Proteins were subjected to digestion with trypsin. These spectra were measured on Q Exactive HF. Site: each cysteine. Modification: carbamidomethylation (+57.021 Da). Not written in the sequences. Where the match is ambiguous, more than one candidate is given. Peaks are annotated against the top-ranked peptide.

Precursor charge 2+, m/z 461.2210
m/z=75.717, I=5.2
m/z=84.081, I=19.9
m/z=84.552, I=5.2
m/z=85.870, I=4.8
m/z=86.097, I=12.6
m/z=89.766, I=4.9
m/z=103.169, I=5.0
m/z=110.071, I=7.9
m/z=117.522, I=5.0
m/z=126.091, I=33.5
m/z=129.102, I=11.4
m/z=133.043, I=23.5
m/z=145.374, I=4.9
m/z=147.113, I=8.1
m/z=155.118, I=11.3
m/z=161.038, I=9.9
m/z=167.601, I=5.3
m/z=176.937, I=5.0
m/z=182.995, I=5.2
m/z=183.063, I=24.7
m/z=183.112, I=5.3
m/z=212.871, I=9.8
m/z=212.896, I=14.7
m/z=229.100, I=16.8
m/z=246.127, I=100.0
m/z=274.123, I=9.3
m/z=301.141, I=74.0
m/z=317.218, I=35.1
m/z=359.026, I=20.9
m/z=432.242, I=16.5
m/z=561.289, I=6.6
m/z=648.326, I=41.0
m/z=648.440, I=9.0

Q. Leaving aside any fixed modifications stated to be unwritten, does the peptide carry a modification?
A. Yes. Modification list: acetylation on K6.

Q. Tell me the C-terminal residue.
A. Lysine (K)

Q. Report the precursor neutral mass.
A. The expression (m/z − 1.00728) × 2 evaluates to 920.427 Da.

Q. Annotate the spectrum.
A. 246.127 (a2) | 648.326 (y5) | 317.218 (y2) | 126.091 (K(ac)-NH3 immonium) | 133.043 (a1) | 84.081 (K-NH3 immonium) | 432.242 (y3) | 86.097 (L/I immonium) | 129.102 (y1-H2O) | 274.123 (b2) | 147.113 (y1) | 561.289 (y4)

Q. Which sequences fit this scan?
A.
1. CLSEDK(+42.01)K, probability 99%

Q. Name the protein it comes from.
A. Cofilin-1 (CFL1, P23528), residues 39 to 45.

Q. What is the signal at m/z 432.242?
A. The signal at m/z 432.242 corresponds to y3, namely the last 3 residues (DKK), charge 1+.

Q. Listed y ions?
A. y1, y2, y3, y4 and y5.